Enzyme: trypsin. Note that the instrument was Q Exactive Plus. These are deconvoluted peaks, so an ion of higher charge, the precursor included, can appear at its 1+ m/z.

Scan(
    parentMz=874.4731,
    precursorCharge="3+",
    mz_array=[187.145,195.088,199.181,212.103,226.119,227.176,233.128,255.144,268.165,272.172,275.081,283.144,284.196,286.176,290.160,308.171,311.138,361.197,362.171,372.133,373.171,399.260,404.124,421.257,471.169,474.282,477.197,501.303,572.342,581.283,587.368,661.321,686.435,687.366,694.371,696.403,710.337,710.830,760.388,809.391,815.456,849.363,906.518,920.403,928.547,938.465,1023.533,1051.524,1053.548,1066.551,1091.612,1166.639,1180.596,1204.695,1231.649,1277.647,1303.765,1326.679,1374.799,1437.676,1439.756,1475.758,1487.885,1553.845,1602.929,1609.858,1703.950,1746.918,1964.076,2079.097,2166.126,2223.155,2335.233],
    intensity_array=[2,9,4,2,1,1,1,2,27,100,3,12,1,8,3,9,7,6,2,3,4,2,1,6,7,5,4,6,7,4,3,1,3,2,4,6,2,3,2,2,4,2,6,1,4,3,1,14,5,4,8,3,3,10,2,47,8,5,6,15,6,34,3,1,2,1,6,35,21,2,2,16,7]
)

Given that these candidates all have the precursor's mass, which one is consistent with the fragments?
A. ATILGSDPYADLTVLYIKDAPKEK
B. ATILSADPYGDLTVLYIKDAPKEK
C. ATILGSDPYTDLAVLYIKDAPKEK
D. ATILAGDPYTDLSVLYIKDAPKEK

C, namely ATILGSDPYTDLAVLYIKDAPKEK.

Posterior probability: 0.99
Assignments:
b3-H2O: 268.17
internal ILG: 284.20
b3: 286.18
internal PYT: 362.17
internal LGSD: 373.17
b4: 399.26
internal DPYT: 477.20
y4: 501.30
y5: 572.34
internal PYTDLA: 661.32
y6: 687.37
y7: 815.46
y8: 928.55
y9: 1091.61
y10: 1204.70
y11: 1303.77
y12: 1374.80
y13: 1487.89
y15: 1703.95
y17: 1964.08
y18: 2079.10
y19: 2166.13
y20: 2223.16